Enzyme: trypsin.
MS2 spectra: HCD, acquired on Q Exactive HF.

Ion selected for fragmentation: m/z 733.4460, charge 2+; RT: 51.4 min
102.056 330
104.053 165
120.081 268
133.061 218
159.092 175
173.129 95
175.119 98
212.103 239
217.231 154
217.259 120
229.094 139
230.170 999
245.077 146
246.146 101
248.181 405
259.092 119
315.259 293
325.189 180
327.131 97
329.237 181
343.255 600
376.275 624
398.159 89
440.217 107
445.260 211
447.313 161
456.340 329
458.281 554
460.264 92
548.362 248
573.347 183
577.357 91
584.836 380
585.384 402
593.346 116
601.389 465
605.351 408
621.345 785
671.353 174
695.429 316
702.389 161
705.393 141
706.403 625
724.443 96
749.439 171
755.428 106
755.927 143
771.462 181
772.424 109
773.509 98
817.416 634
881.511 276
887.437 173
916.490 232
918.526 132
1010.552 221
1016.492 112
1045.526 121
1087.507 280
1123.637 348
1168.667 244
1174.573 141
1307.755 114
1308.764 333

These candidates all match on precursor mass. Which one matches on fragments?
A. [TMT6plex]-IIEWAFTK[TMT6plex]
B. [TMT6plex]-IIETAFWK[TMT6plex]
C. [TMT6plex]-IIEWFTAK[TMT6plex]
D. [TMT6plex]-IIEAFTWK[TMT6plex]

Candidate C, [TMT6plex]-IIEWFTAK[TMT6plex].

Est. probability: 99%
Annotation: 376.28 y1, 447.31 y2, 548.36 y3, 695.43 y4, 881.51 y5, 1010.55 y6, 1123.64 y7, 343.26 b1, 456.34 b2, 585.38 b3, 771.46 b4, 918.53 b5, 315.26 a1, 724.44 precursor-H2O 2+, 102.06 Imm-E, 120.08 Imm-F, 159.09 Imm-W, 230.17 cleaved tag